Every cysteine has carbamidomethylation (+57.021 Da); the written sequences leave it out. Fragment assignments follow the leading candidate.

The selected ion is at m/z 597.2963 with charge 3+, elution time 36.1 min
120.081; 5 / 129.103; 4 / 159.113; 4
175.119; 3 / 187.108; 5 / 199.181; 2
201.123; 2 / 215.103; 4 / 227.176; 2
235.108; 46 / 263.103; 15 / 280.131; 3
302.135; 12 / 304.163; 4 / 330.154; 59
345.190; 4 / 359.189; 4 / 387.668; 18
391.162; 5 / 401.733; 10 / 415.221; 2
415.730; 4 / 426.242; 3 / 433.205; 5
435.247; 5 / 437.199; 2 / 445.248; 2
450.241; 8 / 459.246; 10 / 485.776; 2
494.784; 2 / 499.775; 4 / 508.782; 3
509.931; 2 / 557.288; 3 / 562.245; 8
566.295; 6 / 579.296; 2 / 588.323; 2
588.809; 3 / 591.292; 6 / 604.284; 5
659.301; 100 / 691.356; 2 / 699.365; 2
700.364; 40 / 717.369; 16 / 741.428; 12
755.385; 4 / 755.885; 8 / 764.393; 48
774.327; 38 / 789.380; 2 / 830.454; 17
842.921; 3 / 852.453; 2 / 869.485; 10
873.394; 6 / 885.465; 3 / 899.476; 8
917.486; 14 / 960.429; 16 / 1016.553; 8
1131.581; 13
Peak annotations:
* 175.119 = y1 +R
* 304.163 = y2 +E
* 433.205 = y3 +E
* 562.245 = y4 +E
* 659.301 = y5 +P
* 330.154 = y5^2+
* 774.327 = y6 +D
* 387.668 = y6^2+
* 873.394 = y7 +V
* 437.199 = y7^2+
* 960.429 = y8 +S
* 700.364 = y12^2+
* 764.393 = y13^2+ +Q
* 509.931 = y13^3+
* 263.103 = b2 +DF
* 391.162 = b3 +Q
* 604.284 = b5 +GR
* 717.369 = b6 +I
* 359.189 = b6^2+
* 830.454 = b7 +L
* 415.730 = b7^2+
* 917.486 = b8 +S
* 459.246 = b8^2+
* 1016.553 = b9 +V
* 508.782 = b9^2+
* 1131.581 = b10 +D
* 566.295 = b10^2+
* 691.356 = y12-18^2+
* 755.385 = y13-18^2+
* 755.885 = y13-17^2+
* 699.365 = b6-18
* 899.476 = b8-18
* 450.241 = b8-18^2+
* 499.775 = b9-18^2+
* 557.288 = b10-18^2+
* 235.108 = a2
* 591.292 = precursor-18^3+
* 159.113 = int(SV-28)
* 187.108 = int(SV)
* 199.181 = int(IL-28)
* 201.123 = int(LS)
* 215.103 = int(VD)
* 227.176 = int(IL)
* 302.135 = int(SVD)
* 415.221 = int(LSVD)
* 120.081 = imm(F)
Candidates: {"DFQGRILSVDPEEER": "99%"}
PTMs: none; Chemical formula: C76H120N22O28; Monoisotopic mass: 1788.8642 Da; Error: +1.6 ppm; Backbone bonds with an ion: 12 of 14

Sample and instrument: Fragmentation used: HCD. Sample: chemically synthesised peptides.